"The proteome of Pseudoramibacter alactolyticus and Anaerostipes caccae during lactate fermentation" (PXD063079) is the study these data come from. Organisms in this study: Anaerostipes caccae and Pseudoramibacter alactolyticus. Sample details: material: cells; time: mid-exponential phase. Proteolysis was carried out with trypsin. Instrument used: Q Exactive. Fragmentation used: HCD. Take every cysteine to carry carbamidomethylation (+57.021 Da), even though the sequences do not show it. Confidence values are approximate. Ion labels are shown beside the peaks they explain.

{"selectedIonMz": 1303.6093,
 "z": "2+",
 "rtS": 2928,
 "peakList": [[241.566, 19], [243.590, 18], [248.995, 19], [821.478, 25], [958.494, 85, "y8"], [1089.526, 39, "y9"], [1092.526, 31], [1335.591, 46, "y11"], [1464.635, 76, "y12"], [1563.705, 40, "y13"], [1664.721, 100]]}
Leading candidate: ITEADGQNITVEMDMPDDIEITR, probability 0.90
PTMs: none
Chemical formula: C107H176N28O43S2
Mass error: +5.9 ppm
Cleavages seen: 5 of 22
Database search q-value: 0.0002
Species: Anaerostipes caccae
Observed mass: 2605.204 Da